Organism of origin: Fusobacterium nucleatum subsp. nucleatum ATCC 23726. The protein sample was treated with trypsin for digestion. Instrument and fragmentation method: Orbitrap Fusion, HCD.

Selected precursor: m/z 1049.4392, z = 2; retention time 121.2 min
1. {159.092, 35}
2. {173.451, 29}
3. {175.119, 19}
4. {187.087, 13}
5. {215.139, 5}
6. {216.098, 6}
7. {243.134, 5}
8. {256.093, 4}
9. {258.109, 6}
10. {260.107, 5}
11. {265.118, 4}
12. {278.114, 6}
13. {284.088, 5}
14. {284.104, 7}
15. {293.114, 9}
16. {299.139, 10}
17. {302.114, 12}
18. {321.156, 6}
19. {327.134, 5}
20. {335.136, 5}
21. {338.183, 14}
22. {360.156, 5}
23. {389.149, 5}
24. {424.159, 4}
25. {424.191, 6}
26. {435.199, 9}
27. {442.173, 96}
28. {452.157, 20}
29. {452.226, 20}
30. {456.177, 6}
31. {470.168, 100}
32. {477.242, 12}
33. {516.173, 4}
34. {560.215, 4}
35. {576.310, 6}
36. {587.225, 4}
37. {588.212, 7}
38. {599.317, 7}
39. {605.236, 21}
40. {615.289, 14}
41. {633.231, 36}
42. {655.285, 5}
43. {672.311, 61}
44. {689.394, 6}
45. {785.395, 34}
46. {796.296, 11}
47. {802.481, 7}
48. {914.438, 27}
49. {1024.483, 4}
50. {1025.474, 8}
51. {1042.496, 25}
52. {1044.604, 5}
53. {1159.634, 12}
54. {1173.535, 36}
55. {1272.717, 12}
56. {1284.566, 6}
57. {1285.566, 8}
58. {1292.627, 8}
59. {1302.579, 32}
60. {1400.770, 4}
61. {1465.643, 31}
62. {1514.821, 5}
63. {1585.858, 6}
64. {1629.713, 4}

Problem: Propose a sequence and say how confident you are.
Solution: (-17.03)-QGDWYYEMQELGYNYR [confident, 99%]

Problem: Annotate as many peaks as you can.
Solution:
159.092: imm(W)
175.119: y_1
215.139: EL-CO internal
243.134: EL internal
256.093: a_3
258.109: QE internal
260.107: MQ internal
265.118: YE-CO internal
278.114: YN internal
284.088: b_3
293.114: YE internal
299.139: YY-CO internal
302.114: DW internal
321.156: y_2-NH3
327.134: YY internal
335.136: GYN internal
338.183: y_2
389.149: EMQ internal
435.199: y_3-NH3
442.173: a_4
452.157: b_4-H2O
452.226: y_3
456.177: YYE internal
470.168: b_4
605.236: a_5
615.289: y_4
633.231: b_5
655.285: y_5-NH3
672.311: y_5
785.395: y_6
796.296: b_6
914.438: y_7
1024.483: y_8-H2O
1025.474: y_8-NH3
1042.496: y_8
1173.535: y_9
1284.566: y_10-H2O
1285.566: y_10-H2O M+1
1302.579: y_10
1465.643: y_11

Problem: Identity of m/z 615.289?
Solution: m/z 615.289 is due to y_4, that is, the last 4 residues (YNYR), charge 1+.

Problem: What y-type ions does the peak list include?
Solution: y1, y2, y3, y4, y5, y6, y7, y8, y9, y10 and y11.

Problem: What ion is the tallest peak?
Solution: m/z: 470.168 | Ion: b_4 | Description: the first 4 residues (QGDW), charge 1+